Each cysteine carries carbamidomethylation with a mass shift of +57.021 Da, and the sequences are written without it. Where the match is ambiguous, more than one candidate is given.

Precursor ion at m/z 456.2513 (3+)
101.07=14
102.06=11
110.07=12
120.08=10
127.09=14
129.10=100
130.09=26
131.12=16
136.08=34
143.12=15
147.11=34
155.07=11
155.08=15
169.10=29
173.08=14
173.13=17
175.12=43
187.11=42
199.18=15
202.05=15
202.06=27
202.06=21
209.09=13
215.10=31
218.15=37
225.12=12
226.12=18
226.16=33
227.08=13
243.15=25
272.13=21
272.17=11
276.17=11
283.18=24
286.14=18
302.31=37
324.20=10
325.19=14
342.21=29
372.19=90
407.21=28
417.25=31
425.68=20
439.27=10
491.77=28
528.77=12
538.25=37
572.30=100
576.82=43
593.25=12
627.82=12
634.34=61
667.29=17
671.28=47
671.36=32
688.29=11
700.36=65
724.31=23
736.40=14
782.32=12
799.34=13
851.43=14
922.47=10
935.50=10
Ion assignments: immonium Q 101.07, y1-H2O 129.10, y1-NH3 130.09, y1 147.11, a2 187.11, b2 215.10, y2 218.15, b3 272.13, GPK internal 283.18, DGL internal 286.14, b7-H2O(2+) 325.19, y4 417.25, y10(2+) 491.77, y12(2+) 576.82, y13(2+) 634.34, y7 700.36
Candidate peptides:
1. VDGLGPKPADAQAK [high, 99%]
Modified residues: none | Molecular formula: C59H99N17O20 | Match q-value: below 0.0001 | Species: Bos taurus | Neutral mass: 1365.732 Da | Stretches of unproven order: G5-K7, P8-D10, A11-Q12

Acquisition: Species of origin: Bos taurus. The study tests whether a physiologically relevant residual level of MEHP (20 nM) during in vitro maturation of bovine oocytes alters the oocytes and the blastocysts derived from them. The oocytes were matured with or without MEHP for 22 h, and a feasibility proteomic comparison was made on pools of 200 mature oocytes per group (control and MEHP). Sample conditions: material: in vitro matured oocytes (pool of 200). Digestion protease: trypsin. Data were collected on Q Exactive.